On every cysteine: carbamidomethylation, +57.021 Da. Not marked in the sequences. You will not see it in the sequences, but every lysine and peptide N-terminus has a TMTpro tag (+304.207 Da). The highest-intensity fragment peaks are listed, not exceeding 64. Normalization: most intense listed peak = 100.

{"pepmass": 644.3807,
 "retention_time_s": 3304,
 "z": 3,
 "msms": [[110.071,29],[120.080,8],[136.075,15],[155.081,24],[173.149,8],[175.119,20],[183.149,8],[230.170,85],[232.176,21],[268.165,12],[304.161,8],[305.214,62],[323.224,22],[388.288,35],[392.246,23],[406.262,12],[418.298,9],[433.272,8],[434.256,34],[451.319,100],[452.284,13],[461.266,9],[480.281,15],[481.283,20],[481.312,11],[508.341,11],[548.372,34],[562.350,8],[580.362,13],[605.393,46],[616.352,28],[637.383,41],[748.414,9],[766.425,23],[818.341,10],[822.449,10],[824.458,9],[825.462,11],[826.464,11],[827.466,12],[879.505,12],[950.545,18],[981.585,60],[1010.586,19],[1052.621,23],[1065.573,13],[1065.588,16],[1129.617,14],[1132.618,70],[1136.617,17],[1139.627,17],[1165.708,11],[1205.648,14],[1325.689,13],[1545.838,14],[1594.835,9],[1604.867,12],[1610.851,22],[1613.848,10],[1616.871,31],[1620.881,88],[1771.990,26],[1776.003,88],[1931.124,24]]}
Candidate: EKDALEGEK, firm
Mods: only the fixed ones | Mass error: +0.5 ppm | Share of listed intensity explained: 30% | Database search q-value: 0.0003 | From protein: Structural maintenance of chromosomes protein 4 (Smc4, Q8CG47) | Precursor neutral mass: 1930.120 Da
Assigned peaks: 451.319: y1 | 580.362: y2 | 637.383: y3 | 766.425: y4 | 879.505: y5 | 950.545: y6 | 1065.573: y7 | 434.256: b1 | 981.585: b3 | 1052.621: b4 | 1165.708: b5 | 562.350: y2-H2O | 748.414: y4-H2O | 406.262: a1 | 1931.124: prec | 305.214: intact tag

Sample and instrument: Organism of origin: Mus musculus. Recorded for this sample: material: chondrocytes; extract: total protein (unenriched); fraction: 10. The digestion used trypsin. These spectra were measured on Orbitrap Fusion Lumos.